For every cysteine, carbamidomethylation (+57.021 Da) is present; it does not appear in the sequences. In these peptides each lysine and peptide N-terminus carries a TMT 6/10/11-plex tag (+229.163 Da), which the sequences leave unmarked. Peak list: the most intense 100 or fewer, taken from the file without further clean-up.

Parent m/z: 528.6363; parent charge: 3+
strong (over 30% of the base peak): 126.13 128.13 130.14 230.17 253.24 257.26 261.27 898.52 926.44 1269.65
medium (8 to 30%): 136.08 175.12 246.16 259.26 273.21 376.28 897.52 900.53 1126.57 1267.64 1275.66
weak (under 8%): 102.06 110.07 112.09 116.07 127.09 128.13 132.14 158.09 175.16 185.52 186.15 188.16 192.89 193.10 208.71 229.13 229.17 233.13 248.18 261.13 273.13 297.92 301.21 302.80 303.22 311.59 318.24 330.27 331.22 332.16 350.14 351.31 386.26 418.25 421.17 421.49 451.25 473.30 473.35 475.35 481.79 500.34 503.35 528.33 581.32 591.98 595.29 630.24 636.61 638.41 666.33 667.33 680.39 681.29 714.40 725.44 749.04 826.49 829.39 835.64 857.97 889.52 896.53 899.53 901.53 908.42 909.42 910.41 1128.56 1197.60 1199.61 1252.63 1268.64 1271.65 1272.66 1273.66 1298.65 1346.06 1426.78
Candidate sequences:
#1 AKPYAGYEAR: very high
Modified residues: only the fixed ones
Calculated mass: 1582.8873 Da
Precursor mass error: -0.2 ppm
Explained intensity: 43%
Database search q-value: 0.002
Protein: Uncharacterized protein (MGAL_10B087231, A0A8B6E4C1)
Position in protein: 209-218
Taxon: Mytilus galloprovincialis
Measured neutral mass: 1582.887 Da
Marked peaks: 102.06 E immonium, 112.09 R-NH3 immonium, 126.13 reporter ion, 128.13 reporter ion, 128.13 reporter ion, 130.14 reporter ion, 136.08 Y immonium, 158.09 y1-NH3, 175.12 y1, 229.13 y2-NH3, 230.17 tag ion, 246.16 y2, 261.13 y4-NH3 2+, 273.21 a1, 301.21 b1, 332.16 internal PYA, 350.14 internal GYE, 421.17 internal AGYE, 595.29 y5, 666.33 y6, 667.33 y6 iso1, 681.29 internal PYAGYE, 829.39 y7, 908.42 y8-H2O, 909.42 y8-NH3, 926.44 y8

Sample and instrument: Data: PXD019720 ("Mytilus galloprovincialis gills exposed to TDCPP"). The analysed material came from Mytilus galloprovincialis. Peptides were generated by digestion with trypsin. Recorded on LTQ Orbitrap Elite.